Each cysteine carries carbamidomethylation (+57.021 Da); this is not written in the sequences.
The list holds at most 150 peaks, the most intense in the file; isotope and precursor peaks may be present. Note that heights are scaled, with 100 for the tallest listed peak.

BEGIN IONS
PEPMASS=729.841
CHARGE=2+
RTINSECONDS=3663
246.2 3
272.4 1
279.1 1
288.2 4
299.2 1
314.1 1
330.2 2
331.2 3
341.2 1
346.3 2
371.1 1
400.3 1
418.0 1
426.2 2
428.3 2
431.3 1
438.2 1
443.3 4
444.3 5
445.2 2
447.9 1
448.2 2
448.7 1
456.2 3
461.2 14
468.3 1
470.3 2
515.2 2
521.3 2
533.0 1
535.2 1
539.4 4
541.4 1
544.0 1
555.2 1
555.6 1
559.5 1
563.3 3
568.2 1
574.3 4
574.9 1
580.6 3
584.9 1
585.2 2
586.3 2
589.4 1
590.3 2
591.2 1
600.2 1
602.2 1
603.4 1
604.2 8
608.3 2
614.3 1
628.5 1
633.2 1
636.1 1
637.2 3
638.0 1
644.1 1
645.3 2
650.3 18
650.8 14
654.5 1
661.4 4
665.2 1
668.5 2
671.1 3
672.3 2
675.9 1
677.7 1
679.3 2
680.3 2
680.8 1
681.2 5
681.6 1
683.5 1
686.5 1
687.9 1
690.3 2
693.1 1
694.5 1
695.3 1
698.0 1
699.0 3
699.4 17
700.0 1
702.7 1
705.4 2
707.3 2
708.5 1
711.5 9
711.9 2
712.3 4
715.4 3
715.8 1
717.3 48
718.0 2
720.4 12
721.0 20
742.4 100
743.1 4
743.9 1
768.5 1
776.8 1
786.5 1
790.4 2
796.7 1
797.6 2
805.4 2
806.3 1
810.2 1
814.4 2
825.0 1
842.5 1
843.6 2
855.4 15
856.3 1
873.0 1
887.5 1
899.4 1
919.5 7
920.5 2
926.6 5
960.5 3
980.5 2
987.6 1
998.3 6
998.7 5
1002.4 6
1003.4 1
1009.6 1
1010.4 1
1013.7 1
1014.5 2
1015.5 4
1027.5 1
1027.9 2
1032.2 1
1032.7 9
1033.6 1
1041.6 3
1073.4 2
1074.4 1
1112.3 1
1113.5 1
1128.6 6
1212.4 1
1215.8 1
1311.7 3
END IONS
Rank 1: DAGSSDALPAIDGNR
Estimated confidence: 99%
PTMs: none | Explained intensity: 45% | Bonds covered: 8 of 14 | Measured neutral mass: 1457.667 Da
Assigned peaks:
331.2 → b4
461.2 → y4
574.3 → y5
604.2 → b7
608.3 → y12²⁺
699.4 → b8-H2O
717.3 → b8
721.0 → precursor-H2O²⁺
742.4 → y7
855.4 → y8
856.3 → y8 M+1
926.6 → y9
998.3 → b11
1041.6 → y10
1128.6 → y11

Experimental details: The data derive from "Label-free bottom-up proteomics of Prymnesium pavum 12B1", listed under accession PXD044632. The analysed material came from Prymnesium parvum. Digestion: trypsin. The fragmentation method was CID, and the measurements were made on Orbitrap Fusion. Low-resolution MS/MS; allow 0.5 m/z on fragment masses.